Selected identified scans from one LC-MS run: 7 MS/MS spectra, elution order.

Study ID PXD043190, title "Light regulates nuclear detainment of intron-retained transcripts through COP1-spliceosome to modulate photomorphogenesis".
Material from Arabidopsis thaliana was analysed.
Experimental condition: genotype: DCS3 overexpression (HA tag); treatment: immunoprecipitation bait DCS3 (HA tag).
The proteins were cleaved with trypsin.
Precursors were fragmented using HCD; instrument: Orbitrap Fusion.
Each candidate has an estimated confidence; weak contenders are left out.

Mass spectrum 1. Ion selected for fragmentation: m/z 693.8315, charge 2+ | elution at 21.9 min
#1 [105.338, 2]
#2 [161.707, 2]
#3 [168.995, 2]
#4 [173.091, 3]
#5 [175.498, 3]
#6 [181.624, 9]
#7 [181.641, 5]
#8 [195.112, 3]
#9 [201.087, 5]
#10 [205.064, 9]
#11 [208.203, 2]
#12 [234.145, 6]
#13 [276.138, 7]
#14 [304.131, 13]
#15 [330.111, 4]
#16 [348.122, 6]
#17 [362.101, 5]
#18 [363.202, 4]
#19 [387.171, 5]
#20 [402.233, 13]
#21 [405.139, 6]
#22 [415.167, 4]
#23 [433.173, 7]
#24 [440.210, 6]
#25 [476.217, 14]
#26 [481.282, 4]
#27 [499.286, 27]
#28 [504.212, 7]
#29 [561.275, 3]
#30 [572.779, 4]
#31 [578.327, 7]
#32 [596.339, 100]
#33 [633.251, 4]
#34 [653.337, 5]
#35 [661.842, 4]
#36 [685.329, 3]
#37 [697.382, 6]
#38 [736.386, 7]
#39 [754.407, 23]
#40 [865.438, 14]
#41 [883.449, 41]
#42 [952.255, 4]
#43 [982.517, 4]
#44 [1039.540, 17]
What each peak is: y_2+ +SK 234.145; y_4+ +PA 402.233; y_5+ +P 499.286; y_6+ +P 596.339; y_7+ +T 697.382; y_8+ +G 754.407; y_9+ +E 883.449; y_10+ +V 982.517; y_11+ +G 1039.540; b_2+ +AE 201.087; b_3+ +M[Oxidation] 348.122; b_4+ +G 405.139; b_5+ +V 504.212; b_6+ +E 633.251; y_6-H2O+ 578.327; y_9-H2O+ 865.438; b_3-H2O+ 330.111; b_5-CH4SO+ 440.210; a_2+ 173.091; a_5+ 476.217; int. PP 195.112; int. M[Oxidation]G 205.064; int. M[Oxidation]GV 304.131; int. PPPA 363.202; int. EM[Oxidation]GV 433.173
Peptide candidates: {"AEM[Oxidation]GVEGTPPPASK": 0.99}

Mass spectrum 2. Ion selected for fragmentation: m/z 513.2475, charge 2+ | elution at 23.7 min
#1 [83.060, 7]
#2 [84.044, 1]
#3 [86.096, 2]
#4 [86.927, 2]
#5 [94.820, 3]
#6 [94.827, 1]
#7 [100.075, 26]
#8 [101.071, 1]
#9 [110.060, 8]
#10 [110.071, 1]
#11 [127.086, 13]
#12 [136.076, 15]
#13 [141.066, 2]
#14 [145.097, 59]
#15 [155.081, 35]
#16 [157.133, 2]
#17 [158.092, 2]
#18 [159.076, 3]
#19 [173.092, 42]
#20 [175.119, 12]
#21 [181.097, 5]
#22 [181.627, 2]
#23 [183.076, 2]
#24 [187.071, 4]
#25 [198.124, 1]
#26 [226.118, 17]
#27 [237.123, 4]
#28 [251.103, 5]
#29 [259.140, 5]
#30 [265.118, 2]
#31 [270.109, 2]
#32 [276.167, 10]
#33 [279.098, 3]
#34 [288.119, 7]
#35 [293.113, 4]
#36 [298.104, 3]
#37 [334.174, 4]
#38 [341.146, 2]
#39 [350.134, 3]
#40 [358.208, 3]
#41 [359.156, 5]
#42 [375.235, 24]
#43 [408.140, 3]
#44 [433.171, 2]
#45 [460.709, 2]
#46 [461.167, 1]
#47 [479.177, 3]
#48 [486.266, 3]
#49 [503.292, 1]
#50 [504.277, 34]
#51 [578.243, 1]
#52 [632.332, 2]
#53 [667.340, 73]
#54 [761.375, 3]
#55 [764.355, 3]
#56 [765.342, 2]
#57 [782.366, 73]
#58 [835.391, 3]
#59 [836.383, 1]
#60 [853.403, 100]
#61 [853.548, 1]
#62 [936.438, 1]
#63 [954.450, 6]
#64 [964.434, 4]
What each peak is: y_1+ +R 175.119; y_3+ +IS 375.235; y_5+ +GA 503.292; y_6+ +E 632.332; y_7+ +E 761.375; b_2+ +TY 265.118; b_7+ 764.355; y_1-NH3+ 158.092; y_3-NH3+ 358.208; y_5-NH3+ 486.266; a_2+ 237.123; immonium E-H2O 84.044; immonium L/I 86.096; immonium Y 136.076
Peptide candidates: {"TYEEGAISR": 0.90}

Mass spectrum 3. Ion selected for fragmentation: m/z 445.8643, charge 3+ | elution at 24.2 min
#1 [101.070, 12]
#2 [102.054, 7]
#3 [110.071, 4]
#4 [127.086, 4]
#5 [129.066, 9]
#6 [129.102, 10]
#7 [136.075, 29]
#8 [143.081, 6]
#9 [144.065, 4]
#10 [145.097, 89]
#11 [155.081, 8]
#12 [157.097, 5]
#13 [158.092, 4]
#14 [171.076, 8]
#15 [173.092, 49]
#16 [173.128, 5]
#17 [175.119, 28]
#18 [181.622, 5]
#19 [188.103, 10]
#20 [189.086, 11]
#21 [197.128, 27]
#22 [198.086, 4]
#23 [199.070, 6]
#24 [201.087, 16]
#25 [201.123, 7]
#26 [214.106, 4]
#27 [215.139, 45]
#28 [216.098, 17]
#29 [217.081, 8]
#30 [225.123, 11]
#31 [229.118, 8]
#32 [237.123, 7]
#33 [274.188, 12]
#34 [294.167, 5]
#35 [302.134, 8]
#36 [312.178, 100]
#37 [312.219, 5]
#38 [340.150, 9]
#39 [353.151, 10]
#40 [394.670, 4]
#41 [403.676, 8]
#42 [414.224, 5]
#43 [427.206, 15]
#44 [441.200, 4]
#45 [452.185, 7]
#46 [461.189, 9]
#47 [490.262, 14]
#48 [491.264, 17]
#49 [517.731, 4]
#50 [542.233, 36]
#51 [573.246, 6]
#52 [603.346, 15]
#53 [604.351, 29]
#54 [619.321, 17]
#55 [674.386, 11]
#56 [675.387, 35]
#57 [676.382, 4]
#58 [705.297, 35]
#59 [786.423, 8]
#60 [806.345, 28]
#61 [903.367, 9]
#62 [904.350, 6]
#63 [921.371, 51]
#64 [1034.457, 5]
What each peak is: y_1+ +R 175.119; y_2+ +H 312.178; y_3+ +D 427.206; y_3++ 214.106; y_4+ +D 542.233; y_5+ +Y 705.297; y_5++ 353.151; y_6+ +T 806.345; y_6++ 403.676; y_7+ +D 921.371; y_7++ 461.189; y_8+ +I 1034.457; y_8++ 517.731; b_2+ +TA 173.092; b_3+ +E 302.134; y_1-NH3+ 158.092; y_2-H2O+ 294.167; y_6-H2O++ 394.670; y_7-H2O+ 903.367; y_7-NH3+ 904.350; y_7-H2O++ 452.185; y_9-H2O++ 573.246; b_2-H2O+ 155.081; a_2+ 145.097; int. DT-CO 189.086; int. DT-H2O 199.070; int. AE 201.087; int. ID-CO 201.123; int. DT 217.081; int. ID 229.118; immonium E 102.054; immonium H 110.071; immonium Y 136.075
Peptide candidates: {"TAEIDTYDDHR": 0.99}

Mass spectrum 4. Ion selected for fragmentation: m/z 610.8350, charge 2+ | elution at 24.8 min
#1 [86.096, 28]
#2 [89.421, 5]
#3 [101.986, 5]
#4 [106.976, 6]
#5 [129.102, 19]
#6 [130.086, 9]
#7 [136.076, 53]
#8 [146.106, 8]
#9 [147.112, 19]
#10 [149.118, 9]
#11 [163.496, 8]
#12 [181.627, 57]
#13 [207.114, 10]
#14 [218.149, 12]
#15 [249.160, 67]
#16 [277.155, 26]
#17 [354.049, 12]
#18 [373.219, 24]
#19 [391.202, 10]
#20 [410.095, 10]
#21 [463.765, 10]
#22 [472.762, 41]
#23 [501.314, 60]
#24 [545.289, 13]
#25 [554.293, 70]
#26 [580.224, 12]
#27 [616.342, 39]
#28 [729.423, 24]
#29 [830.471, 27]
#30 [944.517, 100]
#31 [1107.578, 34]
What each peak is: y_3+ +PTR 373.219; y_4+ +K 501.314; y_5+ +D 616.342; y_6+ +L 729.423; y_7+ +T 830.471; y_8+ +N 944.517; y_8++ 472.762; y_9+ +Y 1107.578; y_9++ 554.293; b_2+ +IY 277.155; b_3+ +N 391.202; y_9-H2O++ 545.289; a_2+ 249.160; immonium L/I 86.096; immonium Y 136.076
Peptide candidates: {"IYNTLDKPTR": 0.99}

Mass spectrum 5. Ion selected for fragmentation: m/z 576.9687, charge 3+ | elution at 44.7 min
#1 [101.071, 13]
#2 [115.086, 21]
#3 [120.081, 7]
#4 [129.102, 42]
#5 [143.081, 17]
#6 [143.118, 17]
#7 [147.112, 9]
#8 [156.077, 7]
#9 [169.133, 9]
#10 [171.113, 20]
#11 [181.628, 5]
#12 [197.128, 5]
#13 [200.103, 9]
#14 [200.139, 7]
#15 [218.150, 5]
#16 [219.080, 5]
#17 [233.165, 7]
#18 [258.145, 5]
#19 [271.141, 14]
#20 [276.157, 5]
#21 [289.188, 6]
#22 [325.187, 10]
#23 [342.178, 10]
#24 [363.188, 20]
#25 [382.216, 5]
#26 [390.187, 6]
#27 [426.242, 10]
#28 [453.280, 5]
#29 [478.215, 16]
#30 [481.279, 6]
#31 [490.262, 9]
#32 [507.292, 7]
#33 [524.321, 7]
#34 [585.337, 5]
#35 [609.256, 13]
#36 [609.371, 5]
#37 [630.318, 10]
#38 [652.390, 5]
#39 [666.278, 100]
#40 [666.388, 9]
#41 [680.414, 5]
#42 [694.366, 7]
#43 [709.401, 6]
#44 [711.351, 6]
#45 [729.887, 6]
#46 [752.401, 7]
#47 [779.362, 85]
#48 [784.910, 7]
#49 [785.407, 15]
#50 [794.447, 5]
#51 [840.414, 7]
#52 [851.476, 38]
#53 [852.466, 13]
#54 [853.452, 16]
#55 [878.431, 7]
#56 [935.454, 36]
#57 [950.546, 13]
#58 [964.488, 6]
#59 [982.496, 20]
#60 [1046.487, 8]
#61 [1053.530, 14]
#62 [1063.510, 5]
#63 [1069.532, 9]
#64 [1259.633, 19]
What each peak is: y_1+ +K 147.112; y_2+ +E 276.157; y_3+ +S 363.188; y_4+ +D 478.215; y_5+ +M 609.256; y_6+ +G 666.278; y_7+ +L 779.362; y_7++ 390.187; y_8+ +V 878.431; y_9+ +G 935.454; y_10+ +Q 1063.510; y_12+ +PV 1259.633; y_12++ 630.318; y_13++ +K 694.366; y_14++ +A 729.887; b_2+ +AA 143.081; b_3+ +Q 271.141; b_4+ +A 342.178; b_8+ 794.447; b_9+ +G 851.476; b_9++ 426.242; b_10+ +V 950.546; y_1-H2O+ 129.102; y_2-H2O+ 258.145; y_10-NH3+ 1046.487; y_15-H2O++ 784.910; y_15-NH3++ 785.407; b_7-NH3++ 325.187; a_2+ 115.086; int. LG-CO 143.118; int. PV-CO 169.133; int. LG 171.113; int. PV 197.128; int. AQ 200.103; int. AK 200.139; int. KPVQ 453.280; int. PVQGV 481.279; immonium Q 101.071
Peptide candidates: {"AAQAKPVQGVLGMDSEK": 0.99}

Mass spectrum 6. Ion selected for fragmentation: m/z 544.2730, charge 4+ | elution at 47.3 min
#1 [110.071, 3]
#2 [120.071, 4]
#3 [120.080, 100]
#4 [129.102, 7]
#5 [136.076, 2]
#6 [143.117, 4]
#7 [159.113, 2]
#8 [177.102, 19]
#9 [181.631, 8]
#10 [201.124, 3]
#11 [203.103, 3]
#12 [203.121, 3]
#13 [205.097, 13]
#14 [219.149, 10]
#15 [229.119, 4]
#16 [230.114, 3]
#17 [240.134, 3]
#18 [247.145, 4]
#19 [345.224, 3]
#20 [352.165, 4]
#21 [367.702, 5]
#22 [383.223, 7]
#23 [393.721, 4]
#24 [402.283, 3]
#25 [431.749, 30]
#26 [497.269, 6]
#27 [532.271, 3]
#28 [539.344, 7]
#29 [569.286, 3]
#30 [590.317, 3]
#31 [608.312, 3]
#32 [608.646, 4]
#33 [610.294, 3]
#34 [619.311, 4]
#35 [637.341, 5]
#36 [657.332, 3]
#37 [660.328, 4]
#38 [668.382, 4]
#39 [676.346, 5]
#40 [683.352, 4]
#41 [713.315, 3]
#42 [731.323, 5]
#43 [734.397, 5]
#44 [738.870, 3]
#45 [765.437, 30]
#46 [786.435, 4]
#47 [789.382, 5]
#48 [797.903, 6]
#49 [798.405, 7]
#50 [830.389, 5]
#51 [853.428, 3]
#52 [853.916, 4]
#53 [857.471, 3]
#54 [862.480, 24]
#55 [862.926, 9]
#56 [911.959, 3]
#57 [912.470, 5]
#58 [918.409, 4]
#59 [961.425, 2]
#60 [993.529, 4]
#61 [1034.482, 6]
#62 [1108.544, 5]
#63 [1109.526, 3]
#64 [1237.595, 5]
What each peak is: y_3+ +VRK 402.283; y_4+ +H 539.344; y_5+ +E 668.382; y_6+ +P 765.437; y_6++ 383.223; y_7+ +P 862.480; y_7++ 431.749; y_8+ +M 993.529; y_8++ 497.269; y_9+ +D 1108.544; y_10+ +E 1237.595; y_10++ 619.311; y_11++ +K 683.352; y_13++ +TQ 797.903; y_13+++ 532.271; y_15++ +VE 911.959; y_15+++ 608.312; y_16+++ +F 657.332; y_17+++ +G 676.346; b_2+ +FG 205.097; b_3+ +F 352.165; y_1-H2O+ 129.102; y_10-H2O++ 610.294; y_12-NH3++ 738.870; y_13-NH3++ 789.382; y_14-H2O++ 853.428; y_14-NH3++ 853.916; a_2+ 177.102; int. VE-CO 201.124; int. FV-CO 219.149; int. VE 229.119; int. TQ 230.114; int. FV 247.145; immonium H 110.071; immonium F 120.080; y_15+++ isotope 608.646; y_13++ isotope 798.405
Peptide candidates: {"FGFVETQKEDMPPEHVRK": 0.99}

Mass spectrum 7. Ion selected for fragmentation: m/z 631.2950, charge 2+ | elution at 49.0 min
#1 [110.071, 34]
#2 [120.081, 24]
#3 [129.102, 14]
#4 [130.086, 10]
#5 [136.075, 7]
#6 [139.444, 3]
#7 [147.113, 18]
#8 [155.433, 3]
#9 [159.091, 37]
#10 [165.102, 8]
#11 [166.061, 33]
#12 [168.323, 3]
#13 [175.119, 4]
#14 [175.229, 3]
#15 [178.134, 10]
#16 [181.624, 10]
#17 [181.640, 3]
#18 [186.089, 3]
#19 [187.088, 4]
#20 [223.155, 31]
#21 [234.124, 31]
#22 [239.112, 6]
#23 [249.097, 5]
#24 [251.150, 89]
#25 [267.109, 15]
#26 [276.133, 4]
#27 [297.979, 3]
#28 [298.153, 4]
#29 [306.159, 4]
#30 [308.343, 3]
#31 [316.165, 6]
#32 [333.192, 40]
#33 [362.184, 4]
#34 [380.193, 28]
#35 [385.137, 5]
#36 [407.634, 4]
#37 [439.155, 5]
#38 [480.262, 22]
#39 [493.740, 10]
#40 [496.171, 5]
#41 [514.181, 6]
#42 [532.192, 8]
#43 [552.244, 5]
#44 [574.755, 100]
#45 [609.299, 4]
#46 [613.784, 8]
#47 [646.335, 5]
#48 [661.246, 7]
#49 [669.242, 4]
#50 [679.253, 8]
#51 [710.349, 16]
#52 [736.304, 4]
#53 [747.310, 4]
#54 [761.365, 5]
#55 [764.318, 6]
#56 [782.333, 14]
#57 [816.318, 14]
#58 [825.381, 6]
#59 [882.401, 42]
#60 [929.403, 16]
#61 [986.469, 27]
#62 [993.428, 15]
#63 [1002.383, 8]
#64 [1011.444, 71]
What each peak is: y_1+ +K 147.113; y_2+ +W 333.192; y_3+ +F 480.262; y_4+ +E 609.299; y_5+ +T 710.349; y_6+ +D 825.381; y_7+ +G 882.401; y_8+ +E 1011.444; y_9++ +H 574.755; b_2+ +LH 251.150; b_3+ +E 380.193; b_5+ +GD 552.244; b_7+ +TE 782.333; b_8+ +F 929.403; y_1-H2O+ 129.102; y_1-NH3+ 130.086; y_2-NH3+ 316.165; y_8-H2O+ 993.428; b_3-H2O+ 362.184; b_7-H2O+ 764.318; a_2+ 223.155; int. HE-CO 239.112; int. HE-H2O 249.097; int. HE 267.109; int. HEGD 439.155; immonium H 110.071; immonium F 120.081; immonium W 159.091
Peptide candidates: {"LHEGDTEFWK": 0.99}